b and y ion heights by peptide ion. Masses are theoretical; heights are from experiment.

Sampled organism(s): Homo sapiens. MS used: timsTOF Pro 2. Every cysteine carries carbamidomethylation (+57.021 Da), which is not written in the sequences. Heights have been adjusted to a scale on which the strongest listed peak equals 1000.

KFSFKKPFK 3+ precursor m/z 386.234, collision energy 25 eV
794.492   1000 [y6]
510.271   952 [b4]
441.266   945 [y7++]
363.203   669 [b3]
391.234   655 [y3]
505.795   607 [b8++]
514.800   593 [y8++]
294.181   552 [y2]
638.366   545 [b5]
647.424   469 [y5]
863.514   448 [b7]
519.329   359 [y4]
881.524   234 [y7]

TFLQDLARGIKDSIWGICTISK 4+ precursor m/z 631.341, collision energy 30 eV
448.277   1000 [y4]
249.123   977 [b2]
779.933   901 [b14++]
964.492   832 [y8]
362.207   817 [b3]
608.307   817 [y5]
482.750   802 [y8++]
721.391   802 [y6]
778.413   779 [y7]
679.875   641 [b12++]
1115.621   611 [b10]
539.292   534 [y9++]
490.266   473 [b4]
347.229   420 [y3]
704.369   412 [y12++]
789.414   382 [b7]
789.421   252 [y14++]

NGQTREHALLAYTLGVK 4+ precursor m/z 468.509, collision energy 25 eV
504.254   1000 [b9++]
412.194   886 [b7++]
680.398   731 [y6]
596.315   651 [b11++]
751.435   651 [y7]
303.203   624 [y3]
416.287   611 [y4]
517.334   611 [y5]
447.712   591 [b8++]
686.322   577 [b6]
560.797   450 [b10++]
728.371   269 [b13++]
894.418   269 [b8]

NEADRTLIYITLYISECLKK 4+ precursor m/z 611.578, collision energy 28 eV
595.314   1000 [b10++]
765.915   702 [y12++]
577.318   617 [y9++]
627.842   600 [y10++]
520.776   549 [y8++]
538.772   528 [b9++]
822.457   515 [y13++]
684.384   511 [y11++]
457.241   506 [b8++]
645.838   485 [b11++]
439.244   477 [y7++]
1040.544   438 [y8]
677.365   387 [y5]
764.397   375 [y6]
913.474   328 [b8]
687.306   302 [b6]
800.390   264 [b7]
1153.629   251 [y9]
1076.537   238 [b9]
1367.760   226 [y11]
877.481   204 [y7]
1403.753   200 [b12]